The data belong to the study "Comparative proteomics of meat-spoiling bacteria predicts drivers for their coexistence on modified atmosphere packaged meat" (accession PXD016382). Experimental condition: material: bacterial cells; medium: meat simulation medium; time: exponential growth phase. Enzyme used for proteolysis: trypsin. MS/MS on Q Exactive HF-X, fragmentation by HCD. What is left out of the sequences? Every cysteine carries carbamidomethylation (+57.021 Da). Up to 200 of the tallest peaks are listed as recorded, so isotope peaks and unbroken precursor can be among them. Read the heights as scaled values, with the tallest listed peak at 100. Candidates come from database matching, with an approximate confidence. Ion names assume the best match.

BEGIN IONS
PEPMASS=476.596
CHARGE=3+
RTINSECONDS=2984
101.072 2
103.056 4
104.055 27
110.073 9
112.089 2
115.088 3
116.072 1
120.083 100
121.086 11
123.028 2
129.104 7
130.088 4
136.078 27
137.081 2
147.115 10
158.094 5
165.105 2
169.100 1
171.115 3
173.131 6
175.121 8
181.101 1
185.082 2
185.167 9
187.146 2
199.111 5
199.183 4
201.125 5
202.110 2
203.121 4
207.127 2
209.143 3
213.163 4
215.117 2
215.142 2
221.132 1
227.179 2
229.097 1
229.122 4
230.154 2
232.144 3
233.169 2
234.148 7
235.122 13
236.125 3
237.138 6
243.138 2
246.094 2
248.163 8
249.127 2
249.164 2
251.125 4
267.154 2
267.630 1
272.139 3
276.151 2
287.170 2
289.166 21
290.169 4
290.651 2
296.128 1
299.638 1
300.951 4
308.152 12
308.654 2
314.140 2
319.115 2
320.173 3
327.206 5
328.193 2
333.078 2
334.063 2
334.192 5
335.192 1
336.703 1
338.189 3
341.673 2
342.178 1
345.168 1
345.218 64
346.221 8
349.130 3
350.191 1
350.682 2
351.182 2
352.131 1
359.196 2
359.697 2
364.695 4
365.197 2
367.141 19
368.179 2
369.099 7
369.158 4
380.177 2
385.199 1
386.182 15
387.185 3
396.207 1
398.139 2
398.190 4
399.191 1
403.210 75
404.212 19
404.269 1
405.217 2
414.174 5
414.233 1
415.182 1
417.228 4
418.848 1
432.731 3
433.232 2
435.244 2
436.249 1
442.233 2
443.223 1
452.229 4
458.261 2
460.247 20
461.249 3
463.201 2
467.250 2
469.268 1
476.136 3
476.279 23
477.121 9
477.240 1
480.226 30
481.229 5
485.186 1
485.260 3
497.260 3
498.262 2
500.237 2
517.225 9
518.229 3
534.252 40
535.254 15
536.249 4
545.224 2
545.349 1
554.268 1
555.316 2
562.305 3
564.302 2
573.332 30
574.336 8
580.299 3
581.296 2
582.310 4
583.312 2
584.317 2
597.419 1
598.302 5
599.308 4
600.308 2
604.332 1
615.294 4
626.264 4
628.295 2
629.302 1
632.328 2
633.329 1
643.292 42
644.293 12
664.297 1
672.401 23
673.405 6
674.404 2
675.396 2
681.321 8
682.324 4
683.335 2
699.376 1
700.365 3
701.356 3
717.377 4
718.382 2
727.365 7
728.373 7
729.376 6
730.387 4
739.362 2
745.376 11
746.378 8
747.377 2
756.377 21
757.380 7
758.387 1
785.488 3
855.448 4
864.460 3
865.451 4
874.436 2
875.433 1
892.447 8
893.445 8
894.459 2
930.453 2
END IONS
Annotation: 147.115 [y1], 248.163 [y2], 345.218 [y3], 460.247 [y4], 573.332 [y5], 287.170 [y5++], 672.401 [y6], 336.703 [y6++], 785.488 [y7], 367.141 [b3], 480.226 [b4], 643.292 [b5], 756.377 [b6], 855.448 [b7], 129.104 [y1-H2O], 130.088 [y1-NH3], 230.154 [y2-H2O], 116.072 [y2-NH3++], 327.206 [y3-H2O], 328.193 [y3-NH3], 442.233 [y4-H2O], 443.223 [y4-NH3], 555.316 [y5-H2O], 349.130 [b3-H2O], 463.201 [b4-NH3], 626.264 [b5-NH3], 632.328 [b11-H2O++], 452.229 [a4], 615.294 [a5], 296.128 [int DPT-H2O], 314.140 [int DPT], 365.197 [int NHL], 110.073 [imm. H], 136.078 [imm. Y], 137.081 [imm. Y iso1], 249.164 [y2 iso1], 346.221 [y3 iso1], 461.249 [y4 iso1], 481.229 [b4 iso1], 574.336 [y5 iso1], 644.293 [b5 iso1], 673.405 [y6 iso1], 674.404 [y6 iso2], 757.380 [b6 iso1], 758.387 [b6 iso2]
Peptide candidates: {"DNHLYIVIDPTK": 0.99}
Elemental formula: C65H102N16O20
Calculated mass: 1426.7456 Da
Explained intensity: 34%
Backbone bonds with an ion: 9 of 11
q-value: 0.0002
Protein: YopX protein domain-containing protein (RAK27_17645, A0AAW9KEC1)
Residues: 136-147
Species: Carnobacterium maltaromaticum
Precursor neutral mass: 1426.766 Da
Order taken from the database: D1-H3
Likely interfering peptide: YPHVTFFMNGGR, charge 3, m/z 475.90; its peaks: 175.121 [y1], 232.144 [y2], 289.166 [y3], 398.190 [b3], 403.210 [y4], 497.260 [b4], 534.252 [y5], 598.302 [b5], 681.321 [y6], 745.376 [b6], 892.447 [b7]